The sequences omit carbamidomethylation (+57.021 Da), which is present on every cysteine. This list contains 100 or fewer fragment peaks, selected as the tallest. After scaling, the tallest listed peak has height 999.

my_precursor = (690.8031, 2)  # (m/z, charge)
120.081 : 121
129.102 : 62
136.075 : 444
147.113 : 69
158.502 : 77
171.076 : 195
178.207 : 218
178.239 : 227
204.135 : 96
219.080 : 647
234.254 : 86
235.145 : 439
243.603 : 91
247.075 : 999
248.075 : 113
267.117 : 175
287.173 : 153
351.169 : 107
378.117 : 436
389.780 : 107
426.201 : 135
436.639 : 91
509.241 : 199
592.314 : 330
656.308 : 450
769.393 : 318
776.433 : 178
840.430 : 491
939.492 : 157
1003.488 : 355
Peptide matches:
* DMMYALFSAM(+15.99)GK, probability 99%
Modified residues: oxidation on M10
Error: -0.5 ppm
Cleavages seen: 9 of 11
Neutral mass: 1379.592 Da
Order not fixed by the main ion series: D1-M2, S8-A9
Marked peaks:
  120.081 imm. F
  129.102 y1-H2O
  136.075 imm. Y
  147.113 y1
  204.135 y2
  219.080 a2
  247.075 b2
  287.173 y3-CH4SO
  351.169 y3
  378.117 b3
  509.241 y5
  592.314 y6-CH4SO
  656.308 y6
  769.393 y7
  776.433 y8-CH4SO
  840.430 y8
  939.492 y9-CH4SO
  1003.488 y9

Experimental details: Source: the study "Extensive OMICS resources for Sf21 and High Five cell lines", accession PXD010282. The study's record names Spodoptera frugiperda and Trichoplusia ni. Sample details: strain: High Five; material: cells; extract: tryptic peptides, high pH reversed-phase prefractionated; method: MaxQuant Andromeda peak list, HCD FTMS. Enzymatic digestion was performed using trypsin. The peak lists were processed by MaxQuant, which moves fragments of known charge to their 1+ m/z.